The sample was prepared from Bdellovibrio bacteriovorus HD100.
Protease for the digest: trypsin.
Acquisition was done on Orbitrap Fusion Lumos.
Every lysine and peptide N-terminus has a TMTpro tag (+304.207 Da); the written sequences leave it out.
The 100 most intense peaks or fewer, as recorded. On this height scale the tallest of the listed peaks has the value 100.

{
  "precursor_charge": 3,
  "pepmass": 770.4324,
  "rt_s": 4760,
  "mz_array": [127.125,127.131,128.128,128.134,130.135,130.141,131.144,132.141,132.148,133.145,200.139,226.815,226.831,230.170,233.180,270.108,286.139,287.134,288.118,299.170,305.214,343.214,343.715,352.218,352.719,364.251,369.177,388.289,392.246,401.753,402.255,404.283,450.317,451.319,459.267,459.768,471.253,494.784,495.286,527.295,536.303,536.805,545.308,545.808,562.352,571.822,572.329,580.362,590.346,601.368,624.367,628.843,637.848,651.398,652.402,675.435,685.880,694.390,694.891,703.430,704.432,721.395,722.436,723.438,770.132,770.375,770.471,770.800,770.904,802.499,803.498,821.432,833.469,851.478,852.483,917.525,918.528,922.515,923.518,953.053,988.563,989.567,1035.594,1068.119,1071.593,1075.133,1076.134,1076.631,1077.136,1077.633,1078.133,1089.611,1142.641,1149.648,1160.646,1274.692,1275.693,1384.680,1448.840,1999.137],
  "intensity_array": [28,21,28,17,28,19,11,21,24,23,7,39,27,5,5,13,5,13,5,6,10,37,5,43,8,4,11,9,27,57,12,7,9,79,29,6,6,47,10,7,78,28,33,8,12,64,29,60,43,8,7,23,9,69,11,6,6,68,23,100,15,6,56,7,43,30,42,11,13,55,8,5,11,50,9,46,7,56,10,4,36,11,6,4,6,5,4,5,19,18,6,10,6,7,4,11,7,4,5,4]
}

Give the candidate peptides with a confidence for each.
SPTIVDATANLAEAAEK (confidence 99%)

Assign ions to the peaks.
703.430 b4, 451.319 y1, 651.398 y3, 580.362 y2, 922.515 y6, 722.436 y4, 802.499 b5, 851.478 y5, 917.525 b6, 590.346 b3, 988.563 b7, 130.135 reporter ion, 128.128 reporter ion, 127.125 reporter ion, 392.246 b1, 132.148 reporter ion, 133.145 reporter ion, 127.131 reporter ion, 132.141 reporter ion, 130.141 reporter ion, 128.134 reporter ion, 704.432 b4 isotope, 270.108 DAT-H2O internal, 287.134 TAN internal, 562.352 a3, 1274.692 b10, 652.402 y3 isotope, 131.144 reporter ion, 989.567 b7 isotope, 833.469 y5-H2O, 305.214 tag ion, 1089.611 b8, 923.518 y6 isotope, 852.483 y5 isotope, 803.498 b5 isotope, 723.438 y4 isotope, 918.528 b6 isotope, 1149.648 y8, 1275.693 b10 isotope, 299.170 ANL internal, 1142.641 b9-H2O, 1071.593 b8-H2O, 675.435 a4, 1035.594 y7, 288.118 DAT internal, 286.139 VDA internal, 364.251 a1, 1160.646 b9

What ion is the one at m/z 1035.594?
The m/z 1035.594 peak is y7, meaning the last 7 residues (LAEAAEK), charge 1+.

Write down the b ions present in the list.
b1, b3, b4, b5, b6, b7, b8, b9 and b10.